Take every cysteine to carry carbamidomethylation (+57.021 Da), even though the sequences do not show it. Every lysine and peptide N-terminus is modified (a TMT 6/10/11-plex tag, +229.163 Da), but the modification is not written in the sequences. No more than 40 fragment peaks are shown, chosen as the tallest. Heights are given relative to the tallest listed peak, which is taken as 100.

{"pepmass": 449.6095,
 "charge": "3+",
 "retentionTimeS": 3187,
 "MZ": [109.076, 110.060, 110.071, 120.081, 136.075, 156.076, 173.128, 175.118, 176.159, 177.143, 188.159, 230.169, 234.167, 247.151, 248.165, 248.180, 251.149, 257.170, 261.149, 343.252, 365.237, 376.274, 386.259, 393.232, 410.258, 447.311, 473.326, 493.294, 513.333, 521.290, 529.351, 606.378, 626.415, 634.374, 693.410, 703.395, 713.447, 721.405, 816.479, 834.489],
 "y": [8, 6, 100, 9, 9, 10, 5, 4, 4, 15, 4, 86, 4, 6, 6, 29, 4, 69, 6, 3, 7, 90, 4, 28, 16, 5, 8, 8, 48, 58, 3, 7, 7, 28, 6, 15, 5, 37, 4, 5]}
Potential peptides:
#1 YQLSIHK	99%
PTMs: only the fixed ones
Molecular formula: C57[13C]8H105N13[15N]2O15
Monoisotopic mass: 1345.8124 Da
Error: -4.2 ppm
Intensity explained: 80%
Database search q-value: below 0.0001
Organism: Mus musculus
Order not shown by the fragments: none
Ion assignments:
110.071  H immonium
136.075  Y immonium
230.169  intact tag
251.149  internal IH
257.170  y2²⁺
365.237  a1
376.274  y1
393.232  b1
493.294  a2
513.333  y2
521.290  b2
606.378  a3
626.415  y3
634.374  b3
693.410  a4
703.395  b4-H2O
713.447  y4
721.405  b4
816.479  b5-H2O
834.489  b5

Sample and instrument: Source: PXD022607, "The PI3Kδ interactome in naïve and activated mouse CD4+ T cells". The sample was prepared from Mus musculus. Experimental condition: material: CD4+ T cell blasts; extract: streptavidin affinity purification; mixed: p110δ-AviTag vs control pull-down, unstimulated vs TCR-stimulated. The proteins underwent trypsin digestion. MS/MS on Q Exactive Plus, fragmentation by HCD.